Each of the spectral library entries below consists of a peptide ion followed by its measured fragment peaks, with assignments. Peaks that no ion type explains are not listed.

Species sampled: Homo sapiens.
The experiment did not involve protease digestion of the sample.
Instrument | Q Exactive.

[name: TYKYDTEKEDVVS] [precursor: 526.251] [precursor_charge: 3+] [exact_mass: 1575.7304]
m/z | intensidade | atribuição
136.076 | 272 | imm(Y)
187.108 | 145 | y2-H2O
205.119 | 91 | y2
237.123 | 999 | a2
265.118 | 133 | b2
373.172 | 49 | int. KED
393.214 | 40 | b3
407.192 | 77 | int. KYD
472.240 | 157 | int. KEDV
508.241 | 70 | int. KYDT
509.187 | 49 | int. YDTE
538.266 | 46 | b4-H2O
556.274 | 128 | b4
658.353 | 75 | y6-H2O
671.304 | 168 | b5
772.337 | 56 | b6
787.395 | 175 | y7-H2O
883.384 | 87 | b7-H2O
901.397 | 221 | b7
1029.486 | 80 | b8
1140.520 | 39 | b9-H2O
1158.526 | 117 | b9
1255.544 | 70 | b10-H2O
1273.561 | 928 | b10
1344.630 | 224 | a11
1372.621 | 77 | b11
$$$$
Confidence: secure, 99%

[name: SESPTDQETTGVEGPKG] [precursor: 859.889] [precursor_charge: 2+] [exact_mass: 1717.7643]
m/z | intensidade | atribuição
129.102 | 132 | int. GV-CO
155.082 | 83 | int. GP
157.097 | 84 | int. GV
171.113 | 139 | int. PT-CO
181.097 | 33 | int. PT-H2O
185.092 | 98 | int. SP
189.087 | 183 | a2
199.071 | 37 | b2-H2O
199.108 | 112 | int. PT
204.135 | 37 | y2
217.082 | 341 | b2
226.155 | 180 | int. PK
244.092 | 40 | int. DQ
258.108 | 34 | int. QE
268.129 | 67 | int. SPT-H2O
283.176 | 91 | y3-H2O
286.104 | 50 | b3-H2O
286.140 | 47 | int. SPT
296.124 | 92 | int. ESP-H2O
301.187 | 120 | y3
304.114 | 97 | b3
314.134 | 184 | int. ESP
341.183 | 28 | y4-NH3
345.140 | 26 | int. TDQ
358.208 | 409 | y4
359.156 | 80 | int. QET
383.156 | 63 | b4-H2O
401.167 | 113 | b4
442.193 | 91 | int. PTDQ
469.241 | 86 | y5-H2O
487.254 | 255 | y5
571.235 | 85 | int. PTDQE
586.319 | 70 | y6
643.341 | 294 | y7
672.288 | 22 | int. PTDQET
699.826 | 25 | y14-NH3^2
727.290 | 38 | b7-H2O
744.389 | 248 | y8
827.429 | 34 | y9-H2O
845.436 | 609 | y9
956.467 | 89 | y10-H2O
974.479 | 550 | y10
1084.533 | 36 | y11-H2O
1085.514 | 263 | y11-NH3
1102.539 | 396 | y11
1199.550 | 63 | y12-H2O
1217.565 | 615 | y12
1300.604 | 58 | y13-H2O
1301.594 | 65 | y13-NH3
1318.613 | 438 | y13
1397.656 | 157 | y14-H2O
1415.666 | 999 | y14
1484.684 | 167 | y15-H2O
1502.692 | 224 | y15
$$$$
Confidence: secure, 99%

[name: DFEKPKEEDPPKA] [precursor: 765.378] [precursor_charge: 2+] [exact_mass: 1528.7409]
m/z | intensidade | atribuição
120.079 | 28 | imm(F)
195.113 | 25 | int. PP
218.150 | 52 | y2
226.155 | 205 | int. KP
235.108 | 200 | a2
240.134 | 150 | int. EK-H2O
258.144 | 29 | int. EK
263.103 | 132 | b2
315.203 | 185 | y3
323.208 | 186 | int. PPK
355.198 | 18 | int. EKP
392.147 | 45 | b3
412.256 | 999 | y4
484.241 | 16 | int. PKEE
527.284 | 16 | y5
599.269 | 225 | int. PKEED
617.296 | 21 | b5
696.321 | 26 | int. PKEEDP
856.414 | 42 | b7-H2O
874.439 | 25 | b7
913.463 | 20 | y8
1003.476 | 65 | b8
1010.519 | 232 | y9
1100.489 | 68 | b9-H2O
1118.502 | 383 | b9
1138.604 | 20 | y10
1312.617 | 34 | b11
$$$$
Confidence: secure, 99%

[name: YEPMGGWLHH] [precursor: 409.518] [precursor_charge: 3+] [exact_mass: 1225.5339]
m/z | intensidade | atribuição
86.097 | 106 | imm(L/I)
102.056 | 53 | imm(E)
104.053 | 76 | imm(M)
110.072 | 374 | imm(H)
136.076 | 999 | imm(Y)
156.077 | 406 | y1
159.092 | 111 | imm(W)
201.106 | 198 | int. PM-CO
229.101 | 53 | int. PM
244.108 | 15 | int. GW
251.150 | 66 | int. LH
265.118 | 411 | a2
275.125 | 235 | y2-H2O
286.124 | 27 | int. PMG
293.112 | 64 | b2
293.137 | 91 | y2
301.130 | 50 | int. GGW
343.143 | 24 | int. PMGG
406.220 | 58 | y3
414.214 | 25 | int. GGWL
432.169 | 15 | int. MGGW
437.232 | 16 | int. WLH
494.252 | 13 | int. GWLH
529.223 | 31 | int. PMGGW
592.301 | 18 | y4
642.307 | 28 | int. PMGGWL
649.323 | 36 | y5
706.343 | 242 | y6
837.383 | 161 | y7
934.434 | 21 | y8
$$$$
Confidence: secure, 99%

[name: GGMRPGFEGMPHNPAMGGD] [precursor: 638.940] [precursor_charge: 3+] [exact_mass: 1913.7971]
m/z | intensidade | atribuição
134.045 | 478 | y1
191.066 | 221 | y2
248.088 | 121 | y3
283.141 | 46 | int. NPA
349.162 | 162 | int. PHN
379.128 | 51 | y4
402.194 | 84 | b4
446.214 | 53 | int. PHNP
517.251 | 38 | int. PHNPA
547.218 | 41 | y6
889.400 | 295 | b9
992.445 | 309 | a10
1020.441 | 815 | b10
1226.555 | 215 | a12
1254.558 | 369 | b12
1368.599 | 999 | b13
1519.654 | 70 | b15-NH3
1536.686 | 410 | b15
$$$$
Confidence: secure, 99%